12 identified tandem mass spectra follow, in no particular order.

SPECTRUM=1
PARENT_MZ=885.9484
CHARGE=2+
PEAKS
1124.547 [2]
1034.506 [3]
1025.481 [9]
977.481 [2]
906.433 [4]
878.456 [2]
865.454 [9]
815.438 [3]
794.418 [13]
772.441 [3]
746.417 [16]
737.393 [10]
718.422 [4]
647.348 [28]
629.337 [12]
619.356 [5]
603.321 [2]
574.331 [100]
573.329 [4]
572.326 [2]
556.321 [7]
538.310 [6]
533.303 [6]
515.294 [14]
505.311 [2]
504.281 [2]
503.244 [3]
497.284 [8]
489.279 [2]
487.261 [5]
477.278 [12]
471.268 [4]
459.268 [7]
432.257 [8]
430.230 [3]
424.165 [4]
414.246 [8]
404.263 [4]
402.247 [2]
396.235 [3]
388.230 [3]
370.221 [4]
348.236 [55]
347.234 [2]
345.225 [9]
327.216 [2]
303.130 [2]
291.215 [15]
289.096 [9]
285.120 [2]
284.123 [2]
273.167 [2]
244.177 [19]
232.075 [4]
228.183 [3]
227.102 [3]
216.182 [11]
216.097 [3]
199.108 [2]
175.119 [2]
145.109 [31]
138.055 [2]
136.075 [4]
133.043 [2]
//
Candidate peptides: {"(+144.10)-VTSTNVC(+57.02)AGYPEGK(+144.10)": "99%"}
Modified residues: an iTRAQ 4-plex tag on the N-terminus, carbamidomethylation on C7 and an iTRAQ 4-plex tag on K14 | Elemental formula: C70[13C]6H123N19[15N]2O25S | Calculated mass: 1769.8862 Da | Residues whose order the peaks leave open: none
Ions assigned: imm(C(cam)) (133.043), imm(Y) (136.075), whole tag (145.109), internal PE-CO (199.108), internal TN (216.097), a1 (216.182), internal PE (227.102), internal C(+57.02)A (232.075), b1 (244.177), internal PEG (284.123), internal STN-H2O (285.120), internal C(+57.02)AG (289.096), y1 (291.215), internal STN (303.130), b2-H2O (327.216), b2 (345.225), y2 (348.236), a3 (404.263), b3-H2O (414.246), b3 (432.257), y3-H2O (459.268), y3 (477.278), a4 (505.311), b4-H2O (515.294), b4 (533.303), y4-H2O (556.321), y4 (574.331), a5 (619.356), b5-H2O (629.337), b5 (647.348), a6 (718.422), y5 (737.393), b6 (746.417), y6 (794.418), y7 (865.454), b8 (977.481), y8 (1025.481), b9 (1034.506), y9 (1124.547)

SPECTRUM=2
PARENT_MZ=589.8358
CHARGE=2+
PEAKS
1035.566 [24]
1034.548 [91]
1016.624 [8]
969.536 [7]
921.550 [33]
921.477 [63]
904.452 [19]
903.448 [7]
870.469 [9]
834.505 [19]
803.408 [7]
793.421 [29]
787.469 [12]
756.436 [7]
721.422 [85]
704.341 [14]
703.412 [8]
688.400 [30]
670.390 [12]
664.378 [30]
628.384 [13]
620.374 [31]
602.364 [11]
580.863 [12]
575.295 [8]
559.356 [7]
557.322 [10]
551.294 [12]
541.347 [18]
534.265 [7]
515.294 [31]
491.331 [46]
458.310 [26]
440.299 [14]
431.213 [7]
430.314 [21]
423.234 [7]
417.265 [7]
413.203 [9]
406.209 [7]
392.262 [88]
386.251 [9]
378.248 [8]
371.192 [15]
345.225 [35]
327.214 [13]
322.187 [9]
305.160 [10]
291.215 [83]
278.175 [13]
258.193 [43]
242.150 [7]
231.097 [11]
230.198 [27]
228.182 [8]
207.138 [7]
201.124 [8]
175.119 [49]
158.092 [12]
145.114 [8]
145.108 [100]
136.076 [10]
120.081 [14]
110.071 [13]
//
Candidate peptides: {"(+144.10)-IQEIQTFR": "99%"}
Modified residues: an iTRAQ 4-plex tag on the N-terminus | Elemental formula: C50[13C]3H87N14[15N]O15 | Calculated mass: 1177.6577 Da | Residues whose order the peaks leave open: none
Ions assigned: imm(F) (120.081), whole tag (145.108), y1-NH3 (158.092), y1 (175.119), a1 (230.198), b1 (258.193), y2-NH3 (305.160), y2 (322.187), internal QEI (371.192), b2 (386.251), y3-NH3 (406.209), y3 (423.234), b3 (515.294), y4-NH3 (534.265), y4 (551.294), b4 (628.384), y5 (664.378), b5 (756.436), y6 (793.421), y7-NH3 (904.452), y7 (921.477)

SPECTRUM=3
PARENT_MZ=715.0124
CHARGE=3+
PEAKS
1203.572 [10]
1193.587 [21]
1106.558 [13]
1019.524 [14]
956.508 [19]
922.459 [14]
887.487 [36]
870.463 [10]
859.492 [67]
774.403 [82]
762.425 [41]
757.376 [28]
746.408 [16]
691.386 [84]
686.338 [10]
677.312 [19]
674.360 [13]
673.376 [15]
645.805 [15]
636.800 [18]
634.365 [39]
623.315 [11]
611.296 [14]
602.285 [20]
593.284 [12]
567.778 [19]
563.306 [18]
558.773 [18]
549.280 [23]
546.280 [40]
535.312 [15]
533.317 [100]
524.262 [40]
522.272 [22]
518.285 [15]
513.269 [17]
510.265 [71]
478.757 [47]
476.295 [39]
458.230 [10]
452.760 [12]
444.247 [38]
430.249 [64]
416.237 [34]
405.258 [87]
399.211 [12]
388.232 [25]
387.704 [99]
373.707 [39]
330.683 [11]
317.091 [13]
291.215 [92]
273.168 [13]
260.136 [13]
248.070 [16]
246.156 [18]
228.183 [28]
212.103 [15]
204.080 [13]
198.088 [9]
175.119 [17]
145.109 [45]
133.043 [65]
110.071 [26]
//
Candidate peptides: {"(+144.10)-DRFPNLC(+57.02)SSC(+57.02)AGTGANK(+144.10)": "99%"}
Modified residues: an iTRAQ 4-plex tag on the N-terminus, carbamidomethylation on C7, carbamidomethylation on C10 and an iTRAQ 4-plex tag on K17 | Elemental formula: C82[13C]6H143N27[15N]2O29S2 | Calculated mass: 2142.0190 Da | Residues whose order the peaks leave open: none
Ions assigned: imm(C(cam)) (133.043), whole tag (145.109), internal PN (212.103), internal C(+57.02)S (248.070), b1 (260.136), y1 (291.215), b4 2+ (330.683), b5 2+ (387.704), y2-NH3 (388.232), b2-NH3 (399.211), y2 (405.258), b2 (416.237), b6 2+ (444.247), y3 (476.295), b7 2+ (524.262), y4 (533.317), a3 (535.312), b3-NH3 (546.280), b8-H2O 2+ (558.773), b3 (563.306), b8 2+ (567.778), b9-H2O 2+ (602.285), b9 2+ (611.296), y5 (634.365), y6-H2O (673.376), y6-NH3 (674.360), y6 (691.386), a5 (746.408), b5-NH3 (757.376), y7 (762.425), b5 (774.403), a6 (859.492), b6-NH3 (870.463), b6 (887.487), y8 (922.459), b9-H2O (1203.572)

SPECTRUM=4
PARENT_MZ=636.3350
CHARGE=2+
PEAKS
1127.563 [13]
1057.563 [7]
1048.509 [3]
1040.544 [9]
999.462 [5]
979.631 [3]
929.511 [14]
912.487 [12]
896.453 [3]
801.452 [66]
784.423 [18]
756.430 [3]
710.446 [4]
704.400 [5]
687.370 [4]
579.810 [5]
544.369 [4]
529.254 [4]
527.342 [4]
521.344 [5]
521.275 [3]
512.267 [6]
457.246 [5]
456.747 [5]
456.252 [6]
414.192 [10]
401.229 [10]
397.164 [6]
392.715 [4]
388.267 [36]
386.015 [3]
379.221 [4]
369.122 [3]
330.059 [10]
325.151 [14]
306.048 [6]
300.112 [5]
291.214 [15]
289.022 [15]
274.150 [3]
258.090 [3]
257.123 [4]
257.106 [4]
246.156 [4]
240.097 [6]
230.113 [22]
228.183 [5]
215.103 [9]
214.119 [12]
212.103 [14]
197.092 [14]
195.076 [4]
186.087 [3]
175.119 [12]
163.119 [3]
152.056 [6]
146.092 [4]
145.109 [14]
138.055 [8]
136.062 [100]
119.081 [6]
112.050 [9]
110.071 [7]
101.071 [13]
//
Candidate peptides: {"(+42.01)-ATQQPC(+57.02)RPK(+144.10)": "99%"}
Modified residues: acetylation on the N-terminus, carbamidomethylation on C6 and an iTRAQ 4-plex tag on K9 | Elemental formula: C50[13C]3H90N17[15N]O16S | Calculated mass: 1270.6574 Da | Residues whose order the peaks leave open: none
Ions assigned: imm(Q) (101.071), whole tag (145.109), b2-H2O (197.092), b2 (215.103), y1 (291.214), b3-H2O (325.151), y2 (388.267), y5-NH3 2+ (392.715), y5 2+ (401.229), internal PC(+57.02)R (414.192), y6-NH3 2+ (456.747), y6-NH3 2+ isotope (457.246), y3-NH3 (527.342), y3 (544.369), y8 2+ (579.810), y4-NH3 (687.370), y4 (704.400), y5-NH3 (784.423), y5 (801.452), y6-NH3 (912.487), y6 (929.511), y7-NH3 (1040.544), y7 (1057.563)

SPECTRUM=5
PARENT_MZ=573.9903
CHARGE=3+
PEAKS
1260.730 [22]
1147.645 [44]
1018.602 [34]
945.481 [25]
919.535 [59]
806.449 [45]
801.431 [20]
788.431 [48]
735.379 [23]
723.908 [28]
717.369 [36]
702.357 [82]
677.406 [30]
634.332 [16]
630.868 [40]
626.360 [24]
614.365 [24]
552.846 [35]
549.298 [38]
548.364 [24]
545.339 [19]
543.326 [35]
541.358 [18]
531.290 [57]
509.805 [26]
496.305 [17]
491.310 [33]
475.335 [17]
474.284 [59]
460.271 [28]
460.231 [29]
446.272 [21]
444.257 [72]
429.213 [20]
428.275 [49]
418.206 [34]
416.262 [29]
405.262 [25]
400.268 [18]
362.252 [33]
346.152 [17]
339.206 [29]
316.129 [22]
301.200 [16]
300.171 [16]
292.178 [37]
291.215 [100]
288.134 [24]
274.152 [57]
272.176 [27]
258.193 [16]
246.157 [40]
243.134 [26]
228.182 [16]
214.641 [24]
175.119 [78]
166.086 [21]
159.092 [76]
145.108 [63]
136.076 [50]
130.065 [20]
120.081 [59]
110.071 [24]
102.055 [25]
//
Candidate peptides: {"(+144.10)-EWLEVLEETK(+144.10)R": "99%"}
Modified residues: an iTRAQ 4-plex tag on the N-terminus and an iTRAQ 4-plex tag on K10 | Elemental formula: C72[13C]6H126N18[15N]2O23 | Calculated mass: 1718.9447 Da | Residues whose order the peaks leave open: T9-K10
Ions assigned: imm(E) (102.055), whole tag (145.108), imm(W) (159.092), y1 (175.119), a1 (246.157), b1 (274.152), y4 2+ (339.206), internal WLE (429.213), b2 (460.231), y6 2+ (460.271), y7 2+ (509.805), y3 (548.364), y9 2+ (630.868), y4 (677.406), b4 (702.357), y10 2+ (723.908), y5-H2O (788.431), b5 (801.431), y5 (806.449), y6 (919.535), y7 (1018.602), y8 (1147.645), y9 (1260.730)

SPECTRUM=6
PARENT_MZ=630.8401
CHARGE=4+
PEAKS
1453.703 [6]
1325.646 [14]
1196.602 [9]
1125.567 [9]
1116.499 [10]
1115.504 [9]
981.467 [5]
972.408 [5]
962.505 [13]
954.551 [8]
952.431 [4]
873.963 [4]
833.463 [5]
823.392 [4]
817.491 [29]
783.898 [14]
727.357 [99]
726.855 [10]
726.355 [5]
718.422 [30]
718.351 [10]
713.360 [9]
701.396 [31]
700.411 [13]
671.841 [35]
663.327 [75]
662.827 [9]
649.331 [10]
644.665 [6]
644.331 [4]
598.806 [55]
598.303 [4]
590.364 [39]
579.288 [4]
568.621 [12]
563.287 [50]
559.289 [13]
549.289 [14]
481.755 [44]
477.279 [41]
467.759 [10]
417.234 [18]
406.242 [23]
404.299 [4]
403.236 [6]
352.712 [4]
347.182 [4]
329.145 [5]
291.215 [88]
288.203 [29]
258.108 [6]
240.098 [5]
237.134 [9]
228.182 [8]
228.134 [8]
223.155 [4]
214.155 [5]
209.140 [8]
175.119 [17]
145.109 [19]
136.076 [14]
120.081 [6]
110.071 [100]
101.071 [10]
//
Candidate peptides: {"(+144.10)-AEK(+144.10)SEEYAEQLHVQLADK(+144.10)": "99%"}
Modified residues: an iTRAQ 4-plex tag on the N-terminus, an iTRAQ 4-plex tag on K3 and an iTRAQ 4-plex tag on K18 | Elemental formula: C102[13C]9H178N27[15N]3O36 | Calculated mass: 2519.3233 Da | Residues whose order the peaks leave open: A1-S4
Ions assigned: imm(Q) (101.071), imm(H) (110.071), imm(Y) (136.076), whole tag (145.109), internal HV-CO (209.140), internal VQ (228.134), internal HV (237.134), internal EQ-H2O (240.098), internal EQ (258.108), y1 (291.215), internal AEQ (329.145), b4 2+ (352.712), y2 (406.242), b5 2+ (417.234), y3 (477.279), b6 2+ (481.755), b7 2+ (563.287), b12 3+ (568.621), y4 (590.364), b8 2+ (598.806), b14 3+ (644.331), b14 3+ isotope (644.665), b9 2+ (663.327), y5-H2O (700.411), y5-NH3 (701.396), b10-H2O 2+ (718.351), y5 (718.422), b10 2+ (727.357), b11 2+ (783.898), y6 (817.491), b5 (833.463), y7 (954.551), b6 (962.505), b7 (1125.567), b8 (1196.602), b9 (1325.646), b10 (1453.703)

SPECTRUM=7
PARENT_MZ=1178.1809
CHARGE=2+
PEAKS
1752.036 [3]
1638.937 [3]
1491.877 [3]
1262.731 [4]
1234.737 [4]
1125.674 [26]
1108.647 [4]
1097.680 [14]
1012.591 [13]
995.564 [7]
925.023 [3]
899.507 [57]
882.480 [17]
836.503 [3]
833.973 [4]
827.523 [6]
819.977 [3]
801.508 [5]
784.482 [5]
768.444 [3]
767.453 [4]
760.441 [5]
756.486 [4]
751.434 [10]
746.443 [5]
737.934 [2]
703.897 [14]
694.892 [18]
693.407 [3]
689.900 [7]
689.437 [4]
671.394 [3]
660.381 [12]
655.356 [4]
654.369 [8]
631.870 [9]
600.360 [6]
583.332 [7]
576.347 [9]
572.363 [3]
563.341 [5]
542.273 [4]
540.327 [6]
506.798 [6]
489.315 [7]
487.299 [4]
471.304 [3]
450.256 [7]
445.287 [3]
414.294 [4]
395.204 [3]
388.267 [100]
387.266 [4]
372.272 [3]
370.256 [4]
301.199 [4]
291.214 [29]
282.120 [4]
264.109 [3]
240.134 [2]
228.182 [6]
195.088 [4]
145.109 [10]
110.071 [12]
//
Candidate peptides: {"(+144.10)-LRGEALDLLHGSLFLSTPK(+144.10)": "99%"}
Modified residues: an iTRAQ 4-plex tag on the N-terminus and an iTRAQ 4-plex tag on K19 | Elemental formula: C102[13C]6H179N27[15N]2O29 | Calculated mass: 2354.3566 Da | Residues whose order the peaks leave open: L1-R2, G3-E4
Ions assigned: imm(H) (110.071), whole tag (145.109), internal HG (195.088), internal HGS-H2O (264.109), internal HGS (282.120), y1 (291.214), y2-H2O (370.256), y2 (388.267), internal LHGS (395.204), b2 (414.294), y3-H2O (471.304), y3 (489.315), b9 2+ (563.341), a4 (572.363), y4 (576.347), b4-NH3 (583.332), b4 (600.360), b10 2+ (631.870), b5-NH3 (654.369), b11 2+ (660.381), b5 (671.394), y5 (689.437), b12-H2O 2+ (694.892), b12 2+ (703.897), b13-H2O 2+ (751.434), a6 (756.486), b13 2+ (760.441), b6-NH3 (767.453), b6 (784.482), b14 2+ (833.973), y6 (836.503), b7-NH3 (882.480), b7 (899.507), b16-H2O 2+ (925.023), b8-NH3 (995.564), b8 (1012.591), a9 (1097.680), b9-NH3 (1108.647), b9 (1125.674), a10 (1234.737), b10 (1262.731)

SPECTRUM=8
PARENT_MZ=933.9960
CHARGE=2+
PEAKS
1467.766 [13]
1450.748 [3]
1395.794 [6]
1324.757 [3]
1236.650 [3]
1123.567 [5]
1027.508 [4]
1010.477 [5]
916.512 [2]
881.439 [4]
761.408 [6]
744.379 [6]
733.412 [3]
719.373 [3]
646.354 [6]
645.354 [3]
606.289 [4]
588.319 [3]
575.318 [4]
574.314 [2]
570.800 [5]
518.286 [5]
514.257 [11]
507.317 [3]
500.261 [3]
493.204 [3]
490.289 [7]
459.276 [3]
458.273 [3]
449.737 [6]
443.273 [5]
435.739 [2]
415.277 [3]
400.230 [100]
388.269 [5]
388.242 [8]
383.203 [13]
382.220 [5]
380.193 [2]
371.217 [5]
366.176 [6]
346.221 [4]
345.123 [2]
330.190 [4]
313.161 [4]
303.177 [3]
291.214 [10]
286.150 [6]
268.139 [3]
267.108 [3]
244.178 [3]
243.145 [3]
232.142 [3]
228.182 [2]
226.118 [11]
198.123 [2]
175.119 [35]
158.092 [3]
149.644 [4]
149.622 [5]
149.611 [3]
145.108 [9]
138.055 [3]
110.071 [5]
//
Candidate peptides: {"(+144.10)-SRFPEHELIVDPQR": "99%"}
Modified residues: an iTRAQ 4-plex tag on the N-terminus | Elemental formula: C80[13C]3H131N24[15N]O24 | Calculated mass: 1865.9870 Da | Residues whose order the peaks leave open: F3-E5, H6-E7, I9-D11
Ions assigned: imm(H) (110.071), whole tag (145.108), y1-NH3 (158.092), y1 (175.119), internal PQ-CO (198.123), internal PQ (226.118), b1 (232.142), internal EH (267.108), y2-NH3 (286.150), y2 (303.177), b2-NH3 (371.217), internal HEL (380.193), y3-H2O (382.220), y3-NH3 (383.203), b2 (388.242), y3 (400.230), internal PEHE (493.204), a3 (507.317), b7 2+ (514.257), b3-NH3 (518.286), b8 2+ (570.800), internal PEHEL (606.289), internal PEHELI (719.373), a5 (733.412), b5-NH3 (744.379), b5 (761.408), b6-NH3 (881.439), b7-NH3 (1010.477), b7 (1027.508), b8-NH3 (1123.567), b9-NH3 (1236.650), b11-NH3 (1450.748), b11 (1467.766)

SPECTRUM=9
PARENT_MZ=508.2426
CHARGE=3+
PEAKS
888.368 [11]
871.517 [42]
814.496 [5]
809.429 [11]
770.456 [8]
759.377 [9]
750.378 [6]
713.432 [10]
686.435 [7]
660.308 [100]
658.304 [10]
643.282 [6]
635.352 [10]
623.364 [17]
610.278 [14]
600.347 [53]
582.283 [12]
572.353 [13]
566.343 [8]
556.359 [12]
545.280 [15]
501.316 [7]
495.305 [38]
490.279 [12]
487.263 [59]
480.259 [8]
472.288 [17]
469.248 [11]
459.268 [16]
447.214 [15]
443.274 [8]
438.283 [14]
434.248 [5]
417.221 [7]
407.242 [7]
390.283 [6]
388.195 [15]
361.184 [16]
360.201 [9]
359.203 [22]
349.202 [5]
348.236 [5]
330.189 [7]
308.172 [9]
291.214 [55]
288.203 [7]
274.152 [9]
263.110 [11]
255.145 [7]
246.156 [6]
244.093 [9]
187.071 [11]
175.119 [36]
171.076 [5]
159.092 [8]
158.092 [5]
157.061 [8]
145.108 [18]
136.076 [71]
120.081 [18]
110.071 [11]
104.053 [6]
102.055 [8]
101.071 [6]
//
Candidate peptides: {"(+144.10)-NMGYYDYISPR": "99%"}
Modified residues: an iTRAQ 4-plex tag on the N-terminus | Elemental formula: C66[13C]3H99N16[15N]O20S | Calculated mass: 1521.7044 Da | Residues whose order the peaks leave open: N1-G3, S9-P10
Ions assigned: imm(M) (104.053), imm(Y) (136.076), whole tag (145.108), y1-NH3 (158.092), y1 (175.119), y2-NH3 (255.145), y3 (359.203), b3 (447.214), y4 (472.288), a4 (582.283), b4 (610.278), y5 (635.352), y6 (750.378), b6 (888.368)

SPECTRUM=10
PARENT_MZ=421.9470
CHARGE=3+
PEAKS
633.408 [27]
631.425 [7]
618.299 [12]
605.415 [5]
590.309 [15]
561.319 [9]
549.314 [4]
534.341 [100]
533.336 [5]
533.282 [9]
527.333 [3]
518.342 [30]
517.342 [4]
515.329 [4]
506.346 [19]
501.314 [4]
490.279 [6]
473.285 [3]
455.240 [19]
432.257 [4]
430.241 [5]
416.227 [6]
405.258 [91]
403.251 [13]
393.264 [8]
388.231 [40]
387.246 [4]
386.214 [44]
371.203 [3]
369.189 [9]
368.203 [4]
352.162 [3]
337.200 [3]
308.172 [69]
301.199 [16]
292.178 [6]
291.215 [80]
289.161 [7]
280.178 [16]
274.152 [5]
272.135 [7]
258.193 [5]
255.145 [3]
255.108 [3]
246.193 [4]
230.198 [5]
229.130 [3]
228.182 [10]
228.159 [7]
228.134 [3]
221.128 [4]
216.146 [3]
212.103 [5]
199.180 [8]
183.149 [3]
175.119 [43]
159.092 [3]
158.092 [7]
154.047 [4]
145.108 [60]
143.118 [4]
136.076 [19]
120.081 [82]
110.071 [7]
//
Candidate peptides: {"(+144.10)-YLIVLINK(+144.10)": "99%"}
Modified residues: an iTRAQ 4-plex tag on the N-terminus and an iTRAQ 4-plex tag on K8 | Elemental formula: C56[13C]6H106N12[15N]2O13 | Calculated mass: 1262.8206 Da | Residues whose order the peaks leave open: none
Ions assigned: imm(Y) (136.076), whole tag (145.108), internal IN (228.134), a1 (280.178), y1 (291.215), b1 (308.172), y2-H2O (387.246), y2-NH3 (388.231), a2 (393.264), y2 (405.258), y3-NH3 (501.314), a3 (506.346), y3 (518.342), b3 (534.341), a4 (605.415), y4 (631.425), b4 (633.408)

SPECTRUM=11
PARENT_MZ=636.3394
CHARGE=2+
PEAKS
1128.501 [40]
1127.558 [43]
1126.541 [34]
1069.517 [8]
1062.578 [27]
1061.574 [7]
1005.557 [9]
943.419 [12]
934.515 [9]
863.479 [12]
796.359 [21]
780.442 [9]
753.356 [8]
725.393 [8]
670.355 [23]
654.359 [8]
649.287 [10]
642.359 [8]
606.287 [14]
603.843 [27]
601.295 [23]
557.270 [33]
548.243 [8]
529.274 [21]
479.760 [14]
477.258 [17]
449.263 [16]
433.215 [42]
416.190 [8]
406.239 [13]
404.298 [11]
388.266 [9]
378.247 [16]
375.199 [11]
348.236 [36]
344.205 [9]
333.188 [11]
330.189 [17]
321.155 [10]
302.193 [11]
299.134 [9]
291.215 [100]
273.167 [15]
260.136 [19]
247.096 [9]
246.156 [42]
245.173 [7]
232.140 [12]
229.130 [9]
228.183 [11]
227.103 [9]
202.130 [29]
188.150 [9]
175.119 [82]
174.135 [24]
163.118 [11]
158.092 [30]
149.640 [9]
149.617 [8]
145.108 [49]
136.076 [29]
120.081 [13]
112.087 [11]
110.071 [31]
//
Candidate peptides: {"(+144.10)-DSSLAFESK(+144.10)": "99%"}
Modified residues: an iTRAQ 4-plex tag on the N-terminus and an iTRAQ 4-plex tag on K9 | Elemental formula: C50[13C]6H90N12[15N]2O19 | Calculated mass: 1270.6649 Da | Residues whose order the peaks leave open: S2-L4, F6-E7
Ions assigned: imm(F) (120.081), whole tag (145.108), a1 (232.140), b1 (260.136), y1 (291.215), y2 (378.247), b3-H2O (416.190), b4-H2O (529.274), y4 (654.359), y5 (725.393)

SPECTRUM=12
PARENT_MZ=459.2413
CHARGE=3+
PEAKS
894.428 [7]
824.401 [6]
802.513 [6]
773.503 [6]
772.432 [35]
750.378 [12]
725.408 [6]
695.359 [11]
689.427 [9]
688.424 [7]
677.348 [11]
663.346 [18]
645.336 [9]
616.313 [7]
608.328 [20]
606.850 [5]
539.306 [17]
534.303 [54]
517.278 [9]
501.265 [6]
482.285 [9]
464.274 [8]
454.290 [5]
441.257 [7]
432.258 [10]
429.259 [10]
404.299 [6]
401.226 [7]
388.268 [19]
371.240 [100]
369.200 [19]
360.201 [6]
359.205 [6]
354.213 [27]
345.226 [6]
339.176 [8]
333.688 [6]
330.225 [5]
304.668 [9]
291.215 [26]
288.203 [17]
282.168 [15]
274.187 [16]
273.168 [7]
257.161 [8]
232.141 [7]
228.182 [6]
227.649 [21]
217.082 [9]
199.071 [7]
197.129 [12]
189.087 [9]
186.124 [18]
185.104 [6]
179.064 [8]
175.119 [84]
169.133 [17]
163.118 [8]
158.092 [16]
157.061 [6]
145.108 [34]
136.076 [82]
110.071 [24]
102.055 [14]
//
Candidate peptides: {"(+144.10)-HSLGSSEYPVR": "99%"}
Modified residues: an iTRAQ 4-plex tag on the N-terminus | Elemental formula: C57[13C]3H94N17[15N]O19 | Calculated mass: 1374.7014 Da | Residues whose order the peaks leave open: none
Ions assigned: imm(E) (102.055), imm(H) (110.071), imm(Y) (136.076), whole tag (145.108), y1-NH3 (158.092), internal PV-CO (169.133), y1 (175.119), b2 2+ (185.104), y3 2+ (186.124), internal SE-CO (189.087), internal PV (197.129), internal SE-H2O (199.071), internal SE (217.082), y2-NH3 (257.161), y2 (274.187), b1 (282.168), b5-H2O 2+ (304.668), y3-NH3 (354.213), b2 (369.200), y3 (371.240), a3 (454.290), b3-H2O (464.274), b3 (482.285), y4-NH3 (517.278), y4 (534.303), b4 (539.306), b5-H2O (608.328), y5-H2O (645.336), y5 (663.346), b6-H2O (695.359), y6 (750.378), b7-H2O (824.401), y8 (894.428)

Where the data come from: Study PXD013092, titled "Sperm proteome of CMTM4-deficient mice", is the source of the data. The sample originates from Mus musculus. Cleavage enzyme: trypsin. The mass spectrometer used for acquisition was Q Exactive.